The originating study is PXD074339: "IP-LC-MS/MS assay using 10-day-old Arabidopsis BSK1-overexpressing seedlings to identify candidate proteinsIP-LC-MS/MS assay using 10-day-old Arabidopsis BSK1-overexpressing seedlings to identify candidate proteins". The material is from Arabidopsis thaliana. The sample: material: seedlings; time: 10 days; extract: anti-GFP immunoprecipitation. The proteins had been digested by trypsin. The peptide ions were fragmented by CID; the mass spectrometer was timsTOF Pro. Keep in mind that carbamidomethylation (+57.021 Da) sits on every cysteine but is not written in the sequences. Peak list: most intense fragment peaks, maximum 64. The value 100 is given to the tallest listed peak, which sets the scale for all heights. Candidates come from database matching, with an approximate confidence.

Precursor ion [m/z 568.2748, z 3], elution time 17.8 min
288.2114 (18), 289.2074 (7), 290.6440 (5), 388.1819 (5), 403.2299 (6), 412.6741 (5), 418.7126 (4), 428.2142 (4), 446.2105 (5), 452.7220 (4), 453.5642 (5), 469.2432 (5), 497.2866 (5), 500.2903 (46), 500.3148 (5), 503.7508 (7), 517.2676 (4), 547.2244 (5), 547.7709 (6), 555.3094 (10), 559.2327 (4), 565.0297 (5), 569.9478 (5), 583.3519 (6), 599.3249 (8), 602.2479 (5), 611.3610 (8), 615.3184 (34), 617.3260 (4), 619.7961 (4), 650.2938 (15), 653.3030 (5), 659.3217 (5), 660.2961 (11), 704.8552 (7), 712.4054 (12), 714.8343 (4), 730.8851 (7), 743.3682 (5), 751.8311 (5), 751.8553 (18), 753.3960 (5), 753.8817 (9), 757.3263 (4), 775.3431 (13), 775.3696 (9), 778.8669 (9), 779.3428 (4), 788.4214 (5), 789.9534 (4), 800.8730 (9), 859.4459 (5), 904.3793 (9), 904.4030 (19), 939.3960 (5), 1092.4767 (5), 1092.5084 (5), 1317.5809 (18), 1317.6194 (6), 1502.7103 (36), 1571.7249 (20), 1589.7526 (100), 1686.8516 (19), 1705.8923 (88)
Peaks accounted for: 288.21 y(2) +LR, 403.23 y(3) +D, 500.29 y(4) +P, 615.32 y(5) +D, 775.34 y(6) +C, 388.18 y(6)^2, 904.38 y(7) +E, 1092.48 y(9) +TS, 1317.58 y(11) +PQ, 1502.71 y(13) +GK, 751.86 y(13)^2, 1589.75 y(14) +S, 611.36 b(6), 712.41 b(7) +T, 757.33 y(6)-H2O, 602.25 y(10)-NH3^2, 650.29 y(11)-H2O^2, 714.83 y(12)-NH3^2, 1571.72 y(14)-H2O
Call: LSGKPQTSECDPDLR (high, 99%)
Error: +2.0 ppm
Explained intensity: 51%
Bonds covered: 11 of 14
Residues whose order the peaks leave open: G3-K4, P5-Q6, L14-R15